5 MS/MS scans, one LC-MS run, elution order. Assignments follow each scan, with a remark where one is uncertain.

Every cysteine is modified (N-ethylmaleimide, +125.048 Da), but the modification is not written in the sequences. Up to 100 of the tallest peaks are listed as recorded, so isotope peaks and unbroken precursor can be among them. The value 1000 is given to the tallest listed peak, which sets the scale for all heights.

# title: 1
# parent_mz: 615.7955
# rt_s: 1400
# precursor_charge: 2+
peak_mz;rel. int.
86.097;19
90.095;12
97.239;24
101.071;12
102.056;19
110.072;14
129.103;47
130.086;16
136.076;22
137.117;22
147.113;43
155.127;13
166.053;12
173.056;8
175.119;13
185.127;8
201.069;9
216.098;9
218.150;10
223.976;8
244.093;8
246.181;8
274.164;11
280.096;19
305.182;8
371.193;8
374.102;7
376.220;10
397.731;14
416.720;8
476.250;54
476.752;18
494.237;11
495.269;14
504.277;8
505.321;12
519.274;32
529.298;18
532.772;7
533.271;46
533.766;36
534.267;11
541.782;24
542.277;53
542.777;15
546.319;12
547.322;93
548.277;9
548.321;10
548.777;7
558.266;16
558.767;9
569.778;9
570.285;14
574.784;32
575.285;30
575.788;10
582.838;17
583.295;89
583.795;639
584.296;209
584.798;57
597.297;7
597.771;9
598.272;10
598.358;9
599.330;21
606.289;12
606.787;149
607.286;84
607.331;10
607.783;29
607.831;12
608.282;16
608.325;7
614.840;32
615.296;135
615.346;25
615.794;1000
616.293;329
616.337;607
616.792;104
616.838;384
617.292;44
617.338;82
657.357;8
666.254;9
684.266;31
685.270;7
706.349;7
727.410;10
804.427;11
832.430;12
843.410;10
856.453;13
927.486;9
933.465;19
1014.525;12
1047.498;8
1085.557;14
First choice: R[+10.0083]R[+10.0083]VDQFENM[+15.9949] 95%
Calculated monoisotopic mass: 1229.5726 Da
Error: +3.1 ppm
Identified fragments: 101.071 imm. Q, 102.056 imm. E, 166.053 y1, 216.098 y2-64, 274.164 b4^2, 280.096 y2, 476.250 b7^2, 476.752 b7^2 iso1, 533.271 b8^2, 547.322 b4, 548.321 b4 iso1, 583.795 p-64^2, 584.296 p-64^2 iso1, 584.798 p-64^2 iso2, 606.787 p-18^2, 607.286 p-18^2 iso1, 607.783 p-18^2 iso2, 608.282 p-18^2 iso3, 615.794 p^2, 616.293 p^2 iso1, 616.792 p^2 iso2, 617.292 p^2 iso3, 666.254 y5-18, 684.266 y5, 685.270 y5 iso1

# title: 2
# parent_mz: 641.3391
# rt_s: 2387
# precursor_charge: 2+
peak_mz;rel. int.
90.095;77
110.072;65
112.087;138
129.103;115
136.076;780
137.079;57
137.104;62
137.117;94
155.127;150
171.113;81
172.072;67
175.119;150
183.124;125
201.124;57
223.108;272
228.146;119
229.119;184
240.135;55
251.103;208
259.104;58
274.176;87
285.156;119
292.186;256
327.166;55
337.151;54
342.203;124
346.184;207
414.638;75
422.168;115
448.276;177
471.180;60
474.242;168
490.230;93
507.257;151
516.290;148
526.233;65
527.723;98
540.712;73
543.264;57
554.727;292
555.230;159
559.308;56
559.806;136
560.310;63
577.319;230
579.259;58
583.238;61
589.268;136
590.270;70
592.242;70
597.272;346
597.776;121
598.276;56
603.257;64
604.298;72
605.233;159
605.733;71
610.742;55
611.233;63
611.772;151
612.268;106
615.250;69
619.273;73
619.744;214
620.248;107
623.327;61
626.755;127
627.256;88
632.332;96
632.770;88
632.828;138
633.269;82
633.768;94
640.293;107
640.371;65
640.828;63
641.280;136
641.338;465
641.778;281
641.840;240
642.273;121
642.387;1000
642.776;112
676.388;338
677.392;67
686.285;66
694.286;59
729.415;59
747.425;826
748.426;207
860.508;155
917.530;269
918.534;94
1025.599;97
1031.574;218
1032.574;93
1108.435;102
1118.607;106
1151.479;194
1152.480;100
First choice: YSNGLAVEGVHK[+8.0142] 99%
Calculated monoisotopic mass: 1280.6604 Da
Error: +2.5 ppm
Identified fragments: 110.072 imm. H, 136.076 imm. Y, 137.079 imm. Y iso1, 137.117 y1-18, 155.127 y1, 171.113 int. GL, 172.072 int. NG, 201.124 int. VE-28, 223.108 a2, 229.119 int. VE, 251.103 b2, 259.104 int. SNG, 274.176 y2-18, 285.156 int. NGL, 292.186 y2, 337.151 a3, 422.168 b4, 448.276 y4, 516.290 y10^2, 559.308 y5-18, 559.806 y11^2, 560.310 y11^2 iso1, 577.319 y5, 589.268 b6-17, 590.270 b6-17 iso1, 632.332 p-18^2, 632.828 p-17^2, 641.338 p^2, 641.840 p^2 iso1, 676.388 y6, 677.392 y6 iso1, 729.415 y7-18, 747.425 y7, 748.426 y7 iso1, 860.508 y8, 917.530 y9, 918.534 y9 iso1, 1031.574 y10, 1032.574 y10 iso1, 1118.607 y11

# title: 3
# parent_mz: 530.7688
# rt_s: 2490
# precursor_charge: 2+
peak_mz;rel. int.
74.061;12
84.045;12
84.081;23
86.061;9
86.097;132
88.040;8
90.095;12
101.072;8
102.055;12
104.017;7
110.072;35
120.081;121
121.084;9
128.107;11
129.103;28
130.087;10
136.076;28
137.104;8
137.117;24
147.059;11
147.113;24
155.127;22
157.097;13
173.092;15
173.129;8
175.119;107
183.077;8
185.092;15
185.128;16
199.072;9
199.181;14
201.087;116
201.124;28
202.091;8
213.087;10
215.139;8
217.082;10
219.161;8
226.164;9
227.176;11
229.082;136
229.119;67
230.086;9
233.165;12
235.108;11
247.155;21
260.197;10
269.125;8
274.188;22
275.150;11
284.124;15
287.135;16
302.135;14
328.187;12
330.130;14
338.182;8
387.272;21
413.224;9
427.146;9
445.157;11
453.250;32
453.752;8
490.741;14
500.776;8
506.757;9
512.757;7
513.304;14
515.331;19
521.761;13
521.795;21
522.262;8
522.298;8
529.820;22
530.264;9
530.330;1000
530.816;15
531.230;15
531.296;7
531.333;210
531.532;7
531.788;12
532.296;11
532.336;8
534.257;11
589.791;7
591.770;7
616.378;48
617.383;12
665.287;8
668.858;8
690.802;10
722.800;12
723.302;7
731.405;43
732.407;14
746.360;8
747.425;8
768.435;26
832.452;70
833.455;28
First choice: [+26.0157]-SDTDTQLVR 80%
Identified fragments: 74.061 imm. T, 84.045 imm. Q-17, 86.061 a1, 86.097 imm. L/I, 88.040 imm. D, 101.072 imm. Q, 175.119 y1, 199.072 int. DT-18, 201.087 a2, 202.091 a2 iso1, 217.082 int. DT, 229.082 b2, 230.086 b2 iso1, 274.188 y2, 302.135 a3, 330.130 b3, 387.272 y3, 427.146 b4-18, 445.157 b4, 515.331 y4, 521.761 p-18^2, 522.262 p-18^2 iso1, 616.378 y5, 617.383 y5 iso1, 731.405 y6, 732.407 y6 iso1, 832.452 y7, 833.455 y7 iso1

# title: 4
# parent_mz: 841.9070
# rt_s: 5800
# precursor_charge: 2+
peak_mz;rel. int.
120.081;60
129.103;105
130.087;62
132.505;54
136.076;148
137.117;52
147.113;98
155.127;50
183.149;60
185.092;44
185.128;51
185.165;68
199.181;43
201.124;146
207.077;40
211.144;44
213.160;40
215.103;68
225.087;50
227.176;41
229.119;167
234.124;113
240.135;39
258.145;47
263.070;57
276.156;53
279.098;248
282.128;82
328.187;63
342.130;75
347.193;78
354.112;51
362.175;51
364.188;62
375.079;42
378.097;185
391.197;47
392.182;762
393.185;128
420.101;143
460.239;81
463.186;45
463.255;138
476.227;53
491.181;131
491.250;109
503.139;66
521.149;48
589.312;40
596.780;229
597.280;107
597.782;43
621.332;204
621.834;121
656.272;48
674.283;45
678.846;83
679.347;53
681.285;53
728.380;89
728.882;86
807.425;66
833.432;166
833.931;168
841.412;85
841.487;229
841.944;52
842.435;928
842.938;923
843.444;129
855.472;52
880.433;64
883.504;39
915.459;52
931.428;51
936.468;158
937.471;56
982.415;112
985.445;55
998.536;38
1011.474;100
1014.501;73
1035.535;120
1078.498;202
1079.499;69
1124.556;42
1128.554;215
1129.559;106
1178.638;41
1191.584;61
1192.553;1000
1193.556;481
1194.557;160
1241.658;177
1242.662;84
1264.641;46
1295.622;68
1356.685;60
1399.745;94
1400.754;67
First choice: YN[+0.9840]LVPISDVSGM[+15.9949]ENK 95%
Calculated monoisotopic mass: 1681.7869 Da
Error: +7.4 ppm
Identified fragments: 129.103 y1-18, 130.087 y1-17, 136.076 imm. Y, 147.113 y1, 279.098 b2, 328.187 int. N[+0.9840]LV, 364.188 a3, 392.182 b3, 393.185 b3 iso1, 463.255 a4, 491.250 b4, 596.780 y11^2, 597.280 y11^2 iso1, 597.782 y11^2 iso2, 681.285 y6, 982.415 y9, 1128.554 b11-18, 1129.559 b11-18 iso1, 1192.553 y11, 1193.556 y11 iso1, 1194.557 y11 iso2

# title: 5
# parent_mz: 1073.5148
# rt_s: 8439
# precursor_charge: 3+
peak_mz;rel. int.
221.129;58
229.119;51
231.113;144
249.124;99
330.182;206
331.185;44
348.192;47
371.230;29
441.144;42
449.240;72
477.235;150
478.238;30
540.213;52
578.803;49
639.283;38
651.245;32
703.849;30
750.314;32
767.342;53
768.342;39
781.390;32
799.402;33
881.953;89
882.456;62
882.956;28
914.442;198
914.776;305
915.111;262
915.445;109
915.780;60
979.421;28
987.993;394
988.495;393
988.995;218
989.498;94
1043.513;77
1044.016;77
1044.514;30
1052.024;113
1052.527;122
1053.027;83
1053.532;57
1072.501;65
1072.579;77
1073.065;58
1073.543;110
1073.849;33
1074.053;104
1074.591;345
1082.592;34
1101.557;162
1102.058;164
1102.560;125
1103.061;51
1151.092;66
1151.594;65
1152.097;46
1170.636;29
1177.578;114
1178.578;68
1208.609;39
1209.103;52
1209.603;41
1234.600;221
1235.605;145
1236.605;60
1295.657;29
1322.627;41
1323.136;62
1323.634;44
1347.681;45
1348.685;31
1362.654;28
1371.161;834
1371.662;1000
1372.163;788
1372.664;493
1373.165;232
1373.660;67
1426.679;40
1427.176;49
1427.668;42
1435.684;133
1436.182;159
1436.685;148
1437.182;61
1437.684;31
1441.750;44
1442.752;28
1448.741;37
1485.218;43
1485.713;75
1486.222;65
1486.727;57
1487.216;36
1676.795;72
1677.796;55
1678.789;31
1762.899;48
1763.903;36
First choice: FTVEPCDVVQPDGSVISYPELEVREER isolated at M+1 90%
Calculated monoisotopic mass: 3216.5285 Da
Identified fragments: 221.129 a2, 229.119 int. VE, 231.113 b2-18, 249.124 b2, 330.182 b3-18, 331.185 b3-18 iso1, 348.192 b3, 441.144 int. PCD, 449.240 a4, 477.235 b4, 478.238 b4 iso1, 540.213 int. PCDV, 578.803 y9^2, 639.283 int. PCDVV, 703.849 y11^2, 767.342 int. PCDVVQ, 768.342 int. PCDVVQ iso1, 799.402 y6-18, 881.953 y15^2, 882.456 y15^2 iso1, 882.956 y15^2 iso2, 987.993 y17^2, 988.495 y17^2 iso1, 988.995 y17^2 iso2, 989.498 y17^2 iso3, 1043.513 y18-17^2, 1044.016 y18-17^2 iso1, 1044.514 y18-17^2 iso2, 1052.024 y18^2, 1052.527 y18^2 iso1, 1053.027 y18^2 iso2, 1053.532 y18^2 iso3, 1101.557 y19^2, 1102.058 y19^2 iso1, 1102.560 y19^2 iso2, 1103.061 y19^2 iso3, 1151.092 y20^2, 1151.594 y20^2 iso1, 1152.097 y20^2 iso2, 1208.609 y21^2, 1209.103 y21^2 iso1, 1209.603 y21^2 iso2, 1322.627 y22^2, 1323.136 y22^2 iso1, 1323.634 y22^2 iso2, 1362.654 y23-17^2, 1371.161 y23^2, 1371.662 y23^2 iso1, 1372.163 y23^2 iso2, 1372.664 y23^2 iso3, 1426.679 y24-18^2, 1427.176 y24-18^2 iso1, 1427.668 y24-18^2 iso2, 1435.684 y24^2, 1436.182 y24^2 iso1, 1436.685 y24^2 iso2, 1437.182 y24^2 iso3, 1485.218 y25^2, 1485.713 y25^2 iso1, 1486.222 y25^2 iso2, 1486.727 y25^2 iso3, 1762.899 y15, 1763.903 y15 iso1

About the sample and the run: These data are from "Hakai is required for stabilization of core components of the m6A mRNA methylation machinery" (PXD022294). Derived from Drosophila melanogaster. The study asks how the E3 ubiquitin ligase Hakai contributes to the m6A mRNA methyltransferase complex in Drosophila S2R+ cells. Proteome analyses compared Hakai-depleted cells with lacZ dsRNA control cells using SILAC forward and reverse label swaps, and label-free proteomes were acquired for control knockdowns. The sample: strain: S2R+; material: cells; silac mix: Hakai knockdown (heavy) vs lacZ control knockdown (light), forward. For digestion, trypsin was used. The fragmentation method was HCD, and the measurements were made on Q Exactive Plus.